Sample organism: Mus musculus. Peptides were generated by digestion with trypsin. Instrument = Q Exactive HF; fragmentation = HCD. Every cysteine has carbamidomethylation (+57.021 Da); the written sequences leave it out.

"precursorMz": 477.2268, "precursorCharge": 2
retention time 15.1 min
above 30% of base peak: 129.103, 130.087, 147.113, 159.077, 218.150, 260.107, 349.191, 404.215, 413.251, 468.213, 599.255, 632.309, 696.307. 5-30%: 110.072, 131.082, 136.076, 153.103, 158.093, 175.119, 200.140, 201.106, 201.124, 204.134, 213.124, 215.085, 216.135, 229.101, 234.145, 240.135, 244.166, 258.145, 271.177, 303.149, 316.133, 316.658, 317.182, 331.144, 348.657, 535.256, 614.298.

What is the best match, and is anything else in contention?
TGVPMSM[Oxidation]SK
Confidence in the match: 0.95

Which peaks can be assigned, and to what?
147.113 (y1), 234.145 (y2), 468.213 (y4), 599.255 (y5), 696.307 (y6), 348.657 (y6++), 159.077 (b2), 258.145 (b3), 129.103 (y1-H2O), 130.087 (y1-NH3), 216.135 (y2-H2O), 317.182 (y3-CH4SO), 404.215 (y4-CH4SO), 535.256 (y5-CH4SO), 632.309 (y6-CH4SO), 316.658 (y6-CH4SO++), 240.135 (b3-H2O), 131.082 (a2), 316.133 (internal-PMS)

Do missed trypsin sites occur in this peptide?
Missed sites: 0.